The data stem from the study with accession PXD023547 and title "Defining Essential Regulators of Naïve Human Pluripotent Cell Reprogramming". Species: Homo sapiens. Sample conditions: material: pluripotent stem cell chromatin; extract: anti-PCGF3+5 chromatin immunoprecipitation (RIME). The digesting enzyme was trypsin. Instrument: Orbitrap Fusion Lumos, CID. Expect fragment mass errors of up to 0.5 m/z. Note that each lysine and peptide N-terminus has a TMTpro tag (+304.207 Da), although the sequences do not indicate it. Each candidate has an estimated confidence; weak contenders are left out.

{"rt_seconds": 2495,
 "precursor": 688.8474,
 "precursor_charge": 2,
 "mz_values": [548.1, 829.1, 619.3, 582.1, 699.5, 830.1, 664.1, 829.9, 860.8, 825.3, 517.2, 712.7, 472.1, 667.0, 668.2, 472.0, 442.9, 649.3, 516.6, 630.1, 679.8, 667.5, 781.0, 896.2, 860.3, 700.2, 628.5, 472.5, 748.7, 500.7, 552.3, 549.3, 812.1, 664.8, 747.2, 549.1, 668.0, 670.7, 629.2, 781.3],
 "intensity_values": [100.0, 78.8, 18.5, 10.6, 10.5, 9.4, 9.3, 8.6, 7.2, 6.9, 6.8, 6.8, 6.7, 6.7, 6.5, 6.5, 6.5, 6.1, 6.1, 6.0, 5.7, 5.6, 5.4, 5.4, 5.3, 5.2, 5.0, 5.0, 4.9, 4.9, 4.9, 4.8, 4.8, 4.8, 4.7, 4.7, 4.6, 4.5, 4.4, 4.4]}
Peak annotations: none
Ranking: unidentified